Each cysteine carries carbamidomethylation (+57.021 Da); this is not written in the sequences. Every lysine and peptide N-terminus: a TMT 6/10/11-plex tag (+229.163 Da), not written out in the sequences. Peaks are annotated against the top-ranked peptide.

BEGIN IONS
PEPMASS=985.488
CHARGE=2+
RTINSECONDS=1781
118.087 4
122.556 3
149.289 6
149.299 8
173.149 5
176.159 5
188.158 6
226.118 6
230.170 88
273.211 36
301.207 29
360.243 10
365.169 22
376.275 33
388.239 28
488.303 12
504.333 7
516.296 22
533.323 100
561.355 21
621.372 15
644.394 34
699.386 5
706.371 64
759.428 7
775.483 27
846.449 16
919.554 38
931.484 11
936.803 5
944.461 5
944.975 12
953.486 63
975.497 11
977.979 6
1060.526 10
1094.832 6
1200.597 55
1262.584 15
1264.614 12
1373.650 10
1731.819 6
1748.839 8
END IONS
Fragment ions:
m/z 376.28: y1
m/z 504.33: y2
m/z 561.36: y3
m/z 1264.61: y9
m/z 301.21: b1
m/z 388.24: b2
m/z 516.30: b3
m/z 706.37: b4
m/z 931.48: b6
m/z 1060.53: b7
m/z 1262.58: b9
m/z 644.39: y4-64
m/z 846.45: y6-64
m/z 975.50: y7-64
m/z 1200.60: y9-64
m/z 273.21: a1
m/z 360.24: a2
m/z 488.30: a3
m/z 953.49: parent-64(2+)
m/z 230.17: whole tag
Candidate: ASQW(+3.99)PQESDM(+15.99)GQK [0.90]
Theoretical neutral mass: 1968.9617 Da | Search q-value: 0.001 | Protein match: SUN domain-containing protein 1 (Sun1, Q9D666) | Organism: Mus musculus | Neutral mass: 1968.961 Da | Order not shown by the fragments: P5-Q6, S8-D9

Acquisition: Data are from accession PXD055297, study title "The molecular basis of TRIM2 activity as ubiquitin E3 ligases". The study covers Homo sapiens and Mus musculus. Conditions of this sample: method: TMT isobaric labelling, high pH reversed-phase fractionation, nanoLC-MS/MS DDA; fraction: fraction 10. The proteins had been digested by trypsin. Ions fragmented via HCD.